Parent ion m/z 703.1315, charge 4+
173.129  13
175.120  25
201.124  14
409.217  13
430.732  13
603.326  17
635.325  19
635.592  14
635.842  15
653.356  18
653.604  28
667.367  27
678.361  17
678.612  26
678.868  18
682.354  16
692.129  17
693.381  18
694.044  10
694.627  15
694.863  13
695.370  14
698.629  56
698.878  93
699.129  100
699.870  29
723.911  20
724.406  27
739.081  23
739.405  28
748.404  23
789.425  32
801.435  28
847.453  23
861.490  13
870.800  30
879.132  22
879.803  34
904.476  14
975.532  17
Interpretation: VTAHWHKGTTLMIKFEEAVIARDR (probable)
Calculated monoisotopic mass: 2808.4857 Da | Precursor error: +4.0 ppm | Matched intensity: 59% | Cleavages seen: 10 of 23 | Taxon: Homo sapiens | Precursor neutral mass: 2808.497 Da | Stretches of unproven order: A3-H4, H6-K7, G8-L11, F15-D23
Labelled peaks: 175.120 -> y1+, 603.326 -> y10++, 667.367 -> y11++, 723.911 -> y12++, 789.425 -> y13++, 975.532 -> y17++, 739.081 -> y19+++, 678.361 -> y23++++, 201.124 -> b2+, 409.217 -> b4+, 430.732 -> b7++, 682.354 -> b12++, 879.132 -> b23+++, 173.129 -> a2+, 698.629 -> precursor-H2O++++, 698.878 -> precursor-NH3++++, 678.612 -> y23++++ iso1, 678.868 -> y23++++ iso2, 699.129 -> precursor-NH3++++ iso1, 724.406 -> y12++ iso1

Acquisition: Derived from Homo sapiens. Digestion protease: trypsin. Fragmented by HCD.